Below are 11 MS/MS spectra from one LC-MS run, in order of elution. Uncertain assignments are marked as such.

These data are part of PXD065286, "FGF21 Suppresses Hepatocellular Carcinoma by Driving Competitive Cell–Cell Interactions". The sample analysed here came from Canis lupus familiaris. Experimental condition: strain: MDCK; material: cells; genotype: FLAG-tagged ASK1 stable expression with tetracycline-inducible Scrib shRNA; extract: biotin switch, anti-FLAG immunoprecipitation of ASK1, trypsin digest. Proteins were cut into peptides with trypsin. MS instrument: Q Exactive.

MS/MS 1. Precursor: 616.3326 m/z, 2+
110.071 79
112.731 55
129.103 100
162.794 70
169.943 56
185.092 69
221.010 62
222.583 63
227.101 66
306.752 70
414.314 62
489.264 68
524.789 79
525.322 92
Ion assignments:
- y(4), 525.322
- b(2) +SP, 185.092
Putative IDs:
- SPAPAAPDRPPR (prob. 60%)

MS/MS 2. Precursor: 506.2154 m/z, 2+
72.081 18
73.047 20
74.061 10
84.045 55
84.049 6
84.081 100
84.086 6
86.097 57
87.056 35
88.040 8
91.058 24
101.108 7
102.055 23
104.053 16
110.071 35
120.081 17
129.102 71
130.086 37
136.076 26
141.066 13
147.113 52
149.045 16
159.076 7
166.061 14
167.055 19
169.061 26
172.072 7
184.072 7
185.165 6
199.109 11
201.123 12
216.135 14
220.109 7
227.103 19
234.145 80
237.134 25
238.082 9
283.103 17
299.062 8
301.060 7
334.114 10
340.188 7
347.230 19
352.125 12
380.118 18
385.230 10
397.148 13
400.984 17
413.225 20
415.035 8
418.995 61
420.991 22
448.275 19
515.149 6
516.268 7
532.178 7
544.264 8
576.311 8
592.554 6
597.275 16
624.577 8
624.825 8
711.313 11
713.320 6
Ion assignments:
- y(1) +K, 147.113
- y(2) +S, 234.145
- y(3) +L, 347.230
- y(4) +T, 448.275
- y(5) +C[+45.9877], 597.275
- y(6) +N, 711.313
- y(1)-H2O, 129.102
- y(1)-NH3, 130.086
- y(2)-H2O, 216.135
- b(2)-H2O, 169.061
- b(3)-H2O, 283.103
- b(4)-H2O, 397.148
- a(1), 102.055
- a(2), 159.076
- imm T, 74.061
- imm E-H2O, 84.045
- imm K-NH3, 84.081
- imm L/I, 86.097
- imm N, 87.056
- imm K, 101.108
Putative IDs:
- EGNNC[+45.9877]TLSK (prob. 90%)

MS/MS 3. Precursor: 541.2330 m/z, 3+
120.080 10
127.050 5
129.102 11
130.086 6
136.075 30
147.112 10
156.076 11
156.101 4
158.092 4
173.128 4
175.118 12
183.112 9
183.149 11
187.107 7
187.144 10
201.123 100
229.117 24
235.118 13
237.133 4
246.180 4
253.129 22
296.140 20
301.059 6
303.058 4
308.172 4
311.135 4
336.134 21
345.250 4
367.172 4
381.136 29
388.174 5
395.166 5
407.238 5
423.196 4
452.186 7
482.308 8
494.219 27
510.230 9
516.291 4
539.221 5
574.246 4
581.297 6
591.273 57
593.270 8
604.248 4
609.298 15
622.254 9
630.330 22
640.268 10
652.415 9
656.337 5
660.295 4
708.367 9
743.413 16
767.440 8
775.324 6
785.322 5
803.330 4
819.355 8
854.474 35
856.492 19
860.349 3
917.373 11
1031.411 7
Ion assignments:
- y(1) +R, 175.118
- y(3) +GC[+45.9877], 381.136
- y(4) +L, 494.219
- y(5) +P, 591.273
- y(5)(2+), 296.140
- y(8) +GGN, 819.355
- b(4), 395.166
- b(5) +G, 452.186
- b(6) +S, 539.221
- b(7) +T, 640.268
- b(8) +Y, 803.330
- b(9) +G, 860.349
- b(10) +G, 917.373
- b(11) +N, 1031.411
- y(1)-NH3, 158.092
- y(5)-NH3, 574.246
- b(7)-H2O, 622.254
- b(8)-H2O, 785.322
- a(4), 367.172
- imm Y, 136.075
Putative IDs:
- AGEHGSTYGGNPLGC[+45.9877]R (prob. 90%)

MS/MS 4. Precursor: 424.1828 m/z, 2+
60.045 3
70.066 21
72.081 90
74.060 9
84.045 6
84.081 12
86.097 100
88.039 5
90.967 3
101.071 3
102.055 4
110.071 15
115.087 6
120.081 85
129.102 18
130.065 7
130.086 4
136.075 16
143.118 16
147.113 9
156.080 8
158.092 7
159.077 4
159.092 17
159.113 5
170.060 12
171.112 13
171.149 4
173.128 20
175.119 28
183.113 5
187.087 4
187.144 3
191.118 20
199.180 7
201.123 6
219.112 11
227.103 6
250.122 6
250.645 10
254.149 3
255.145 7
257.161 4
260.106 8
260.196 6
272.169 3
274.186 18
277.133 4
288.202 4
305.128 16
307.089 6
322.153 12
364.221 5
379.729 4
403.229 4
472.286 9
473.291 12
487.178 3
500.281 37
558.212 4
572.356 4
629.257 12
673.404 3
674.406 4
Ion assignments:
- y(1) +R, 175.119
- y(3) +YC[+45.9877], 487.178
- y(4) +A, 558.212
- y(5) +A, 629.257
- b(2) +FA, 219.112
- y(1)-NH3, 158.092
- y(2)-NH3, 307.089
- a(2), 191.118
- imm F, 120.081
- imm Y, 136.075
Putative IDs:
- FAAAYC[+45.9877]R (prob. 90%)

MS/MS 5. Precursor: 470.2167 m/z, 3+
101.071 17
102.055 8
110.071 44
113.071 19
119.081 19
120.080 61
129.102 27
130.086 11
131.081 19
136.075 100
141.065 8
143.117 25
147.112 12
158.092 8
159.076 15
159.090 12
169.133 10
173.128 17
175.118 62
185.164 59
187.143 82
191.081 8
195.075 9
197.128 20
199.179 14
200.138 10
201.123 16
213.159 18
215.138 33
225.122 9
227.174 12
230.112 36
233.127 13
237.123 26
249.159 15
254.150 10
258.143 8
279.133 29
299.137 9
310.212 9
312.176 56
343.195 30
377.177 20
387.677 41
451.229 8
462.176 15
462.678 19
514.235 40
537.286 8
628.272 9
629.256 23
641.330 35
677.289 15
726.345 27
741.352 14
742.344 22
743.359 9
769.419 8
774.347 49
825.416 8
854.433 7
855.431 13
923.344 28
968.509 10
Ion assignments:
- y(1) +R, 175.118
- y(3) +SD, 377.177
- y(4) +H, 514.235
- y(5) +Y, 677.289
- y(6) +P, 774.347
- y(6)(2+), 387.677
- y(7) +C[+45.9877], 923.344
- y(7)(2+), 462.176
- b(2) +GT, 159.076
- y(1)-NH3, 158.092
- b(2)-H2O, 141.065
- b(3)-H2O, 254.150
- a(2), 131.081
- imm H, 110.071
- imm Y, 136.075
Putative IDs:
- GTLTLC[+45.9877]PYHSDR (prob. 90%)

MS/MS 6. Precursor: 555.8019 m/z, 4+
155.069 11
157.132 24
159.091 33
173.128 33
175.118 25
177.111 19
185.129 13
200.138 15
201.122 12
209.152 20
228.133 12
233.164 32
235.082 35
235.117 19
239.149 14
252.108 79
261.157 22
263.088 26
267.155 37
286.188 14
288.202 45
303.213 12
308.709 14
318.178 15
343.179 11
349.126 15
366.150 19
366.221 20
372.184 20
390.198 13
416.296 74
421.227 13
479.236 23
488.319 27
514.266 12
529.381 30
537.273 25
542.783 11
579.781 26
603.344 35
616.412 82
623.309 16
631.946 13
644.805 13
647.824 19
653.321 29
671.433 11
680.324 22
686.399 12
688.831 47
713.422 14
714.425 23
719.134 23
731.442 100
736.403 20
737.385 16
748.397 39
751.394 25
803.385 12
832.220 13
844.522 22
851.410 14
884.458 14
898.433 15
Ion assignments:
- y(2) +RK, 303.213
- y(3) +I, 416.296
- y(4) +I, 529.381
- y(5) +S, 616.412
- y(5)(2+), 308.709
- y(6) +D, 731.442
- y(6)(2+), 366.221
- y(7) +L, 844.522
- b(2) +NH, 252.108
- b(3) +N, 366.150
- b(4) +I, 479.236
- b(7)(2+) +KPH, 421.227
- b(8)(2+) +W, 514.266
- b(8)(3+), 343.179
- b(9)(2+) +M, 579.781
- b(10)(2+) +F, 653.321
- b(11)(2+) +A, 688.831
- y(2)-NH3, 286.188
- y(3)-NH3(2+), 200.138
- y(6)-H2O, 713.422
- b(2)-NH3, 235.082
- b(3)-NH3, 349.126
- b(10)-NH3(2+), 644.805
- b(11)-NH3(2+), 680.324
- int(AL-CO), 157.132
- int(SI-CO), 173.128
- int(AL), 185.129
- int(SI), 201.122
- int(NI), 228.133
- int(PH), 235.117
- imm W, 159.091
Putative IDs:
- NHNIKPHWMFALDSIIRK (prob. 99%)
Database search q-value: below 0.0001

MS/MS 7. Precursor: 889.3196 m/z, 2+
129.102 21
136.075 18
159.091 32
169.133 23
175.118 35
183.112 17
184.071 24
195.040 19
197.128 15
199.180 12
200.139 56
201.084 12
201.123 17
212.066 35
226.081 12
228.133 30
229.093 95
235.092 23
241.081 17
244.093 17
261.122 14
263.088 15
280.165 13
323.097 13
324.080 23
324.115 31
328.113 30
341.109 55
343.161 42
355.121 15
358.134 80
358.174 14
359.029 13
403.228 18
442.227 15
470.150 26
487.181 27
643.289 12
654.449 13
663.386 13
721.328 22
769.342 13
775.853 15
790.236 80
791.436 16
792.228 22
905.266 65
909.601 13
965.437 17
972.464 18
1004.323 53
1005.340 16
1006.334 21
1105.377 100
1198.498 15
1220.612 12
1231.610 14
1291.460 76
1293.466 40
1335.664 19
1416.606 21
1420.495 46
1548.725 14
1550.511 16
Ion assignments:
- y(1) +R, 175.118
- y(2) +C[+45.9877], 324.115
- y(6), 790.236
- y(7) +D, 905.266
- y(8) +V, 1004.323
- y(9) +T, 1105.377
- y(10) +W, 1291.460
- y(11) +E, 1420.495
- b(2) +NN, 229.093
- b(3) +E, 358.134
- b(4) +E, 487.181
- b(2)-NH3, 212.066
- b(3)-NH3, 341.109
- b(4)-NH3, 470.150
- int(TV-H2O), 183.112
- int(TV), 201.123
- int(NE-H2O), 226.081
- int(NE), 244.093
- imm W, 159.091
Putative IDs:
- NNEEWTVDSC[+45.9877]TEC[+45.9877]R (prob. 90%)

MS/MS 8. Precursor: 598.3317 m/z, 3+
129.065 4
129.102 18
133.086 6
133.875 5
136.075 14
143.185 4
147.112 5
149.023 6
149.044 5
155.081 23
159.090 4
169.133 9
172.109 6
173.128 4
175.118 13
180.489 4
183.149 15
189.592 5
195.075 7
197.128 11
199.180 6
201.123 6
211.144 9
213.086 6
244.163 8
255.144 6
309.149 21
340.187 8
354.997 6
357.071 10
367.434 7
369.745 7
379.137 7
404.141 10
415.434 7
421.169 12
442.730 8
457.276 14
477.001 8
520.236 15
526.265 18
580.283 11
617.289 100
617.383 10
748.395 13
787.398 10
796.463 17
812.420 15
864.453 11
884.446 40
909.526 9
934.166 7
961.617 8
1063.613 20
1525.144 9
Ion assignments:
- y(1) +R, 175.118
- y(3) +C[+45.9877]P, 421.169
- y(4) +V, 520.236
- y(5) +P, 617.289
- y(5)(2+), 309.149
- y(7) +GL, 787.398
- y(8) +P, 884.446
- y(8)(2+), 442.730
- b(4), 457.276
- b(7) +PIE, 796.463
- b(8) +I, 909.526
- b(10) +PG, 1063.613
- y(2)-NH3, 255.144
- y(3)-NH3, 404.141
- int(PG), 155.081
- int(PV-CO), 169.133
- int(PI-CO), 183.149
- int(PV), 197.128
- int(PI), 211.144
- int(PIE), 340.187
Putative IDs:
- LKSQPIEIPGLPVC[+45.9877]PR (prob. 90%)

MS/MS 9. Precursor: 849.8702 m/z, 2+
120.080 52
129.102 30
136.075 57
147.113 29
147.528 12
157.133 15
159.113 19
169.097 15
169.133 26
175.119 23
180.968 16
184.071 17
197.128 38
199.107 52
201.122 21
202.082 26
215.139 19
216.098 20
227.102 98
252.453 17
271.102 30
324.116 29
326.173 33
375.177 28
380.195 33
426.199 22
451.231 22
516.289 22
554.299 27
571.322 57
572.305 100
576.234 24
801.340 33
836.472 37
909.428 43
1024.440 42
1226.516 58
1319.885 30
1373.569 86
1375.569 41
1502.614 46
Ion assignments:
- y(1) +R, 175.119
- y(2) +C[+45.9877], 324.116
- y(7), 909.428
- y(8) +D, 1024.440
- y(10) +SD, 1226.516
- y(11) +F, 1373.569
- y(12) +E, 1502.614
- b(2) +VP, 197.128
- b(3) +E, 326.173
- a(2), 169.133
- int(PEFSD), 576.234
- imm F, 120.080
Putative IDs:
- VPEFSDDLTELEC[+45.9877]R (prob. 90%)

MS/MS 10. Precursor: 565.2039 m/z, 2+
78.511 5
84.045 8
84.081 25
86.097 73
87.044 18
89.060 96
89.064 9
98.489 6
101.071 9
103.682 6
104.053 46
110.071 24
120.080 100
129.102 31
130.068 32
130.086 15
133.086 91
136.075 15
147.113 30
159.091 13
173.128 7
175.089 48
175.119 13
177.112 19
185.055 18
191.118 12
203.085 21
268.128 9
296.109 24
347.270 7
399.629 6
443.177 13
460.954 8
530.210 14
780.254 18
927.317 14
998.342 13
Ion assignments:
- y(1) +K, 147.113
- y(2) +C[+45.9877], 296.109
- y(3) +F, 443.177
- y(4) +S, 530.210
- y(6) +TC[+45.9877], 780.254
- y(7) +F, 927.317
- b(2) +MA, 203.085
- y(1)-H2O, 129.102
- y(1)-NH3, 130.086
- a(2), 175.089
- imm K-NH3, 84.081
- imm M, 104.053
- imm F, 120.080
Putative IDs:
- MAFTC[+45.9877]SFC[+45.9877]K (prob. 90%)

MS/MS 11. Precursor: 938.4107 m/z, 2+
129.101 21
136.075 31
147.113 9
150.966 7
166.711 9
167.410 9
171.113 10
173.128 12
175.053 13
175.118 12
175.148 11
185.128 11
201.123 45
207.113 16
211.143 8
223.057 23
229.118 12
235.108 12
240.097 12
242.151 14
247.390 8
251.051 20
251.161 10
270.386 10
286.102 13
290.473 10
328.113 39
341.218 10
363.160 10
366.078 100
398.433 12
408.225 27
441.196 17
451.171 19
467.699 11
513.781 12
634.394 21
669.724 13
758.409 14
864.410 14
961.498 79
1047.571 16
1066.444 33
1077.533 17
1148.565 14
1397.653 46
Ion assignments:
- y(1) +K, 147.113
- y(3) +NF, 408.225
- y(5) +LL, 634.394
- y(8) +PDD, 961.498
- y(12), 1397.653
- b(2) +TC[+45.9877], 251.051
- b(3) +D, 366.078
- y(1)-H2O, 129.101
- a(2), 223.057
- int(DPD), 328.113
- int(LLN), 341.218
- int(PDDL), 441.196
Putative IDs:
- TC[+45.9877]DISFSDPDDLLNFK (prob. 90%)